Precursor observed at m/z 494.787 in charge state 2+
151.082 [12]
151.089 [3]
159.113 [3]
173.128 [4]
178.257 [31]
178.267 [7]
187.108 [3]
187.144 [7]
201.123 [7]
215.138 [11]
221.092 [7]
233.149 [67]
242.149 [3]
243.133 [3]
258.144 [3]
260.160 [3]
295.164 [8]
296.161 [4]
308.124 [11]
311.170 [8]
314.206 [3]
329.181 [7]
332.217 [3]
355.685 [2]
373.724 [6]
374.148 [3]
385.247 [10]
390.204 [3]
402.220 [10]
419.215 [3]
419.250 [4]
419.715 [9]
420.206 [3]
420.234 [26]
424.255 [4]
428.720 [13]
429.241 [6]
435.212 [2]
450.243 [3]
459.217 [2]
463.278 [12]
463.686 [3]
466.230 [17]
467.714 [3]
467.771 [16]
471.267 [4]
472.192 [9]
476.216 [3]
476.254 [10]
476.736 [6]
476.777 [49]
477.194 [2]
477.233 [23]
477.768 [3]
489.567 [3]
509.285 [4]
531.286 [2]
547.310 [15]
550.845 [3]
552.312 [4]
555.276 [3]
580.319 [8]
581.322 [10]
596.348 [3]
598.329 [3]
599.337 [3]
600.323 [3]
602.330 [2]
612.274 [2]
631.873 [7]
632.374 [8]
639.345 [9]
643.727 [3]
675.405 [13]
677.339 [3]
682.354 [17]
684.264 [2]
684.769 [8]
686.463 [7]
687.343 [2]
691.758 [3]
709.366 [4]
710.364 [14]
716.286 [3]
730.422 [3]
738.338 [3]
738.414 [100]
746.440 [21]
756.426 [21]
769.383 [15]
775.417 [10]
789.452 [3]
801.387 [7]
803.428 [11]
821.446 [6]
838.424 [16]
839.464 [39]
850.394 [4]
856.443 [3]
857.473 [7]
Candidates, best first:
1. EIAKQSVTI: 0.99
Mods: none
Chemical formula: C43H77N11O15
Calculated monoisotopic mass: 987.5601 Da
Matched intensity: 42%
Cleavages seen: 7 of 8
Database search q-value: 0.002
Protein: S-phase kinase-associated protein 1 (SKP1, P63208)
Position in protein: 19-27
Species: Homo sapiens
Residues whose order the peaks leave open: E1-I2
What each peak is: 738.414 b7-H2O, 233.149 y2, 839.464 b8-H2O, 420.234 b8-H2O++, 756.426 b7, 746.440 y7, 547.310 y5, 675.405 y6, 215.138 a2, 639.345 b6-H2O, 329.181 b6++, 201.123 VT internal, 857.473 b8, 373.724 y7++, 429.241 b8++, 552.312 b5-H2O, 173.128 VT-CO internal, 296.161 b3-H2O, 424.255 b4-H2O, 419.250 y4, 243.133 b2, 159.113 SV-CO internal, 332.217 y3, 314.206 y3-H2O, 187.108 SV internal

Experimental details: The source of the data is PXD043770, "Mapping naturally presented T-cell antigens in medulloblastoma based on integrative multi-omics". The specimen is from Homo sapiens. No protease digestion was performed before the peptides were measured. Acquisition details: instrument Orbitrap Fusion Lumos, fragmentation CID.